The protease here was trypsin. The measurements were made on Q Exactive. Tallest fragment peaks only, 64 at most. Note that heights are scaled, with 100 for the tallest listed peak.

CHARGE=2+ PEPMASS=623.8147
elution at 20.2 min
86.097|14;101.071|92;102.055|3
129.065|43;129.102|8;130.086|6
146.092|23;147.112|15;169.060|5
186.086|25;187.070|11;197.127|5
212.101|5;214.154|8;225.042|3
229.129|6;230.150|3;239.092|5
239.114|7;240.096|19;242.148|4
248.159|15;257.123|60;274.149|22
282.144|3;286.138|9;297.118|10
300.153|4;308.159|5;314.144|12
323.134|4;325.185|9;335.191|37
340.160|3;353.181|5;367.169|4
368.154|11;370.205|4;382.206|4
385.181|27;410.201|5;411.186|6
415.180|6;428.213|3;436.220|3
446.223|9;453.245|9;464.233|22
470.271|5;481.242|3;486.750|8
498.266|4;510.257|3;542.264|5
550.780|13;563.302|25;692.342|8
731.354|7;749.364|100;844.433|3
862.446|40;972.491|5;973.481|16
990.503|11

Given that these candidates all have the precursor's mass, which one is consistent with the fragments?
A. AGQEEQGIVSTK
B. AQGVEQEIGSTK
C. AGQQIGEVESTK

AGQQIGEVESTK, labeled C. Totals of matched b and y ions: 6 for A, 6 for B and 13 for C.

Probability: 99%
Peak labels: [(86.097, "imm(L/I)"), (101.071, "a2+"), (102.055, "imm(E)"), (129.065, "b2+"), (129.102, "y1-H2O+"), (130.086, "y1-NH3+"), (147.112, "y1+"), (169.060, "internal GE-H2O"), (186.086, "internal GQ"), (187.070, "internal GE"), (214.154, "internal QI-CO"), (229.129, "a3+"), (230.150, "y2-H2O+"), (239.114, "b3-H2O+"), (240.096, "b3-NH3+"), (242.148, "internal QI"), (248.159, "y2+"), (257.123, "b3+"), (282.144, "internal IGE-H2O"), (286.138, "internal GEV"), (300.153, "internal IGE"), (314.144, "internal GQQ"), (335.191, "y3+"), (367.169, "b4-H2O+"), (368.154, "b4-NH3+"), (370.205, "internal QQI"), (385.181, "b4+"), (415.180, "internal GEVE"), (428.213, "internal QIGE"), (446.223, "y4-H2O+"), (464.233, "y4+"), (470.271, "a5+"), (481.242, "b5-NH3+"), (486.750, "y9-H2O++"), (498.266, "b5+"), (550.780, "y10-H2O++"), (563.302, "y5+"), (692.342, "y6+"), (731.354, "y7-H2O+"), (749.364, "y7+"), (844.433, "y8-H2O+"), (862.446, "y8+"), (972.491, "y9-H2O+"), (973.481, "y9-NH3+"), (990.503, "y9+")]